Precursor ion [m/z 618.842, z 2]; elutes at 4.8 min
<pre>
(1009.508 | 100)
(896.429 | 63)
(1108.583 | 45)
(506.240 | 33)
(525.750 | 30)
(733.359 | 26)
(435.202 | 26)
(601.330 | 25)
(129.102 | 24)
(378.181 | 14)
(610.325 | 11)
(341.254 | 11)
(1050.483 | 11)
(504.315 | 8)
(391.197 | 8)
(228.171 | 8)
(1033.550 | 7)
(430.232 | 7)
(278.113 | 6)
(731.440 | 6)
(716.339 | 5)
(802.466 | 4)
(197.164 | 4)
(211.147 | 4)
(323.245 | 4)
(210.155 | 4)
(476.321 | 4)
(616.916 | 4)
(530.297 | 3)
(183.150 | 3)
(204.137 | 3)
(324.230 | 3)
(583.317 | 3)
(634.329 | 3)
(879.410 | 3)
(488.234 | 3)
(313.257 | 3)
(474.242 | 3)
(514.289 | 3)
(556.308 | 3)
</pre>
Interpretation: KVIYNIAGC[+71.0371]GK (99%)
Theoretical neutral mass: 1235.6696 Da
Explained intensity: 84%
Bonds covered: 8 of 10
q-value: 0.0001
Measured neutral mass: 1235.669 Da
Residues the ladder does not order: N5-I6, G10-K11
Ion assignments:
<pre>
(1009.508 | 100) (y9)
(896.429 | 63) (y8)
(1108.583 | 45) (y10)
(506.240 | 33) (y5)
(525.750 | 30) (unknown)
(733.359 | 26) (y7)
(435.202 | 26) (y4)
(601.330 | 25) (b5-NH3)
(129.102 | 24) (y1-H2O)
(378.181 | 14) (y3)
(610.325 | 11) (precursor-NH3++)
(341.254 | 11) (b3)
(1050.483 | 11) (unknown)
(504.315 | 8) (b4)
(391.197 | 8) (IYN internal)
(228.171 | 8) (b2)
(1033.550 | 7) (b9)
(430.232 | 7) (unknown)
(278.113 | 6) (YN internal)
(731.440 | 6) (b6)
(716.339 | 5) (y7-NH3)
(802.466 | 4) (unknown)
(197.164 | 4) (unknown)
(211.147 | 4) (b2-NH3)
(323.245 | 4) (b3-H2O)
(210.155 | 4) (unknown)
(476.321 | 4) (a4)
(616.916 | 4) (unknown)
(530.297 | 3) (unknown)
(183.150 | 3) (unknown)
(204.137 | 3) (y2)
(324.230 | 3) (b3-NH3)
(583.317 | 3) (unknown)
(634.329 | 3) (unknown)
(879.410 | 3) (y8-NH3)
(488.234 | 3) (unknown)
(313.257 | 3) (a3)
(474.242 | 3) (unknown)
(514.289 | 3) (unknown)
(556.308 | 3) (unknown)
</pre>

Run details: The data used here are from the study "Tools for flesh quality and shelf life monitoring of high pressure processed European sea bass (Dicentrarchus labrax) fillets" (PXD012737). The origin of the sample is Dicentrarchus labrax. Peptides were produced with trypsin as the protease. Tandem mass spectra were obtained on TripleTOF 5600.